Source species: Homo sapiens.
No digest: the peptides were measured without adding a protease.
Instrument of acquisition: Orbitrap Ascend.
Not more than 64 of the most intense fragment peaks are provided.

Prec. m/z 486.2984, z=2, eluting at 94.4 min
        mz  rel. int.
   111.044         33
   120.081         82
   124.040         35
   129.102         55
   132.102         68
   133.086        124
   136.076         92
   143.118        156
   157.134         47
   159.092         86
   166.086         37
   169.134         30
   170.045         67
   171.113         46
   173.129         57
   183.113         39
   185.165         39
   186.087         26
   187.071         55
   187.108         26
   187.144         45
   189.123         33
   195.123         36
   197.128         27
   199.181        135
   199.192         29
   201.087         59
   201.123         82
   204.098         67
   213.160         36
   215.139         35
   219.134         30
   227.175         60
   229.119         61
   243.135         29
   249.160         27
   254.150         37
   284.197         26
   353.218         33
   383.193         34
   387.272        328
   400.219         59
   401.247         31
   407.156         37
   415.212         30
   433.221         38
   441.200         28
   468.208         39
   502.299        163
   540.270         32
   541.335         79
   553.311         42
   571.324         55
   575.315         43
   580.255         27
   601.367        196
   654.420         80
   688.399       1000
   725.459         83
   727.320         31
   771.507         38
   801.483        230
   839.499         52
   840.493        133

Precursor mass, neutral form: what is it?
A neutral mass of 970.582 Da follows from (m/z − 1.00728) × 2.

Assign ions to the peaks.
132.102: y1+; 143.118: a2+; 171.113: b2+; 173.129: internal IS-CO; 183.113: internal IS-H2O; 187.108: internal SV; 199.181: internal LI-CO; 201.123: internal IS; 227.175: internal LI; 284.197: b3+; 353.218: b4-H2O+; 387.272: y3+; 401.247: y7++; 502.299: y4+; 601.367: y5+; 688.399: y6+; 801.483: y7+; 840.493: b8+

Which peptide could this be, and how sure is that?
1) GLISVDVRI (0.99)

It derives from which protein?
General transcription factor 3C polypeptide 1 (GTF3C1, Q12789), residues 1578 to 1586.

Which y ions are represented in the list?
y1, y3, y4, y5, y6 and y7.

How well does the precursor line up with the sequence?
Compared with the calculated m/z (486.2978), the error amounts to +1.1 ppm.